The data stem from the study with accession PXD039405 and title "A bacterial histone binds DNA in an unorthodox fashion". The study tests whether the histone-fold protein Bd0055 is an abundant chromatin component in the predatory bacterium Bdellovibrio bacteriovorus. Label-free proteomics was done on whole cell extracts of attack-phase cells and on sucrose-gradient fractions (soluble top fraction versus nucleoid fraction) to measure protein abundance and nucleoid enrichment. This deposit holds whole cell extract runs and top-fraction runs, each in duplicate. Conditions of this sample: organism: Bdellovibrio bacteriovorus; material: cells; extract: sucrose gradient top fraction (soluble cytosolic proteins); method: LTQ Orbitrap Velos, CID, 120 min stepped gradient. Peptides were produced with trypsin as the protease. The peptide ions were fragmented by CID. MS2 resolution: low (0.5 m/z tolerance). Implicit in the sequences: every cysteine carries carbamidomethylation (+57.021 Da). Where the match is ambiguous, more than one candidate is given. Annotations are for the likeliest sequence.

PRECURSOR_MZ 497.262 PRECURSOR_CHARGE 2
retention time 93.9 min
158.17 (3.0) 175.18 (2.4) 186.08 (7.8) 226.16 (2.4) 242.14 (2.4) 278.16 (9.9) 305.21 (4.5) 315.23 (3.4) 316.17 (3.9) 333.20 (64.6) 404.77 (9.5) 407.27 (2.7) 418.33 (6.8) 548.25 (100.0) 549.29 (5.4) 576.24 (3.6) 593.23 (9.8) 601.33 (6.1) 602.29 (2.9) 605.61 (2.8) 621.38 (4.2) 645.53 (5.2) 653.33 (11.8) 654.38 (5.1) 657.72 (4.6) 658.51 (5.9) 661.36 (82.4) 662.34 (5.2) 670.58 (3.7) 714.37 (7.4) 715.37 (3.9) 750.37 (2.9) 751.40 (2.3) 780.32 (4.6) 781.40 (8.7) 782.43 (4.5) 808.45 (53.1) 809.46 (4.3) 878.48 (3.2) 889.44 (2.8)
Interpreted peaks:
ion	m/z
y1	175.18
y4	548.25
y5	661.36
y6	808.45
y6++	404.77
b2	186.08
b3	333.20
b5	593.23
b3-H2O	315.23
b3-NH3	316.17
b5-NH3	576.24
a3	305.21
y4 M+1	549.29
y6 M+1	809.46
Proposed sequence: NAFIFPER
Estimated probability: 0.99
Elemental formula: C47H68N12O12; Explained intensity: 74%; Neutral mass: 992.509 Da; Order not fixed by the main ion series: N1-A2, P6-E7